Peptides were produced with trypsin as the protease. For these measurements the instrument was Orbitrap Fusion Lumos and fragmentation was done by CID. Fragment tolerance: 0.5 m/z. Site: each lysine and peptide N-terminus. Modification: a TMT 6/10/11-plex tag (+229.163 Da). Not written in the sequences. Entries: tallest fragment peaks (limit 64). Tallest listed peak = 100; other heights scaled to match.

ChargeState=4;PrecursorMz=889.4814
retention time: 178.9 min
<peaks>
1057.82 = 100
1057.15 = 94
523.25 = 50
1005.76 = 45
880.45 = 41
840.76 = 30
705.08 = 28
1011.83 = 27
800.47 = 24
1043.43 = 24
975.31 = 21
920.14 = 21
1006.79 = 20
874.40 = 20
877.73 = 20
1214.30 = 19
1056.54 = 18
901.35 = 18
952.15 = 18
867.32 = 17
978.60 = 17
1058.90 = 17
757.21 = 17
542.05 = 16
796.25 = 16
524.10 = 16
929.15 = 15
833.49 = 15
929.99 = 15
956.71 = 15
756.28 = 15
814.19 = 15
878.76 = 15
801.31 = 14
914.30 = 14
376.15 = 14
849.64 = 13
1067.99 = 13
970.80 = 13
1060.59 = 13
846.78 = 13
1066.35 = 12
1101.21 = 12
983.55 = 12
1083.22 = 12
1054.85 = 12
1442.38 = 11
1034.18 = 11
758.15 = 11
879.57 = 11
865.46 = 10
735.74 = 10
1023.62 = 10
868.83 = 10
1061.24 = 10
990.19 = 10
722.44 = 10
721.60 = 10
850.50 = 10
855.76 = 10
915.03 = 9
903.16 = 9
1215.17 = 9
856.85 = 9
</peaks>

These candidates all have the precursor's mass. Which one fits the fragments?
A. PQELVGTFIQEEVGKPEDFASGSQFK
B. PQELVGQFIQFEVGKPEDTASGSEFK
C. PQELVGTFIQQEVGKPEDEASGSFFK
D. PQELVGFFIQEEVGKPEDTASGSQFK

Option C: PQELVGTFIQQEVGKPEDEASGSFFK. Matched b and y ions stand at 12 for A, 8 for B, 17 for C and 7 for D.

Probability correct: 99%
Fragment ions: 1057.15: b(15)^2, 523.25: y(2), 840.76: b(13)-H2O^2, 901.35: y(6), 978.60: y(14)^2, 757.21: y(4), 796.25: b(5), 524.10: y(2) iso1, 814.19: y(5), 376.15: y(1), 1442.38: y(11)